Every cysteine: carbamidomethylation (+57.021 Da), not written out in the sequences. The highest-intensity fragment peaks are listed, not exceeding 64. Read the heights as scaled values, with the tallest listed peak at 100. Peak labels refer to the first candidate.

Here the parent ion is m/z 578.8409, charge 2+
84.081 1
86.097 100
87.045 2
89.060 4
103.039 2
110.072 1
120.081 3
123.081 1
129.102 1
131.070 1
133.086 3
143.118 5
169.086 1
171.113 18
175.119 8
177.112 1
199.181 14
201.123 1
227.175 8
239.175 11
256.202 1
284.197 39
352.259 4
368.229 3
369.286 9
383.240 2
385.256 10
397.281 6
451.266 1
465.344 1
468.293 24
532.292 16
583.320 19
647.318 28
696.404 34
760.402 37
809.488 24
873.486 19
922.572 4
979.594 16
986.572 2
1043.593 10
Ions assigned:
- 175.119: y1 +R
- 385.256: y3 +PL
- 532.292: y4 +M[+15.9949]
- 647.318: y5 +D
- 760.402: y6 +L
- 873.486: y7 +L
- 986.572: y8 +L
- 1043.593: y9 +G
- 171.113: b2 +IG
- 284.197: b3 +L
- 397.281: b4 +L
- 368.229: y3-NH3
- 468.293: y4-CH4SO
- 583.320: y5-CH4SO
- 696.404: y6-CH4SO
- 809.488: y7-CH4SO
- 922.572: y8-CH4SO
- 979.594: y9-CH4SO
- 143.118: a2
- 256.202: a3
- 369.286: a4
- 199.181: internal LL-CO
- 227.175: internal LL
- 86.097: immonium L/I
Sequence: IGLLLDM[+15.9949]PLR, 99%
PTMs: oxidation on M7
Elemental formula: C52H93N13O14S
Error: -1.1 ppm
Bonds covered: 8 of 9
Measured neutral mass: 1155.667 Da
Stretches of unproven order: P8-L9

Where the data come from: Proteins were proteolysed with trypsin. The measurements were made on Q Exactive. Multiply charged fragments may be listed at their singly charged m/z, since the data were charge-deconvoluted.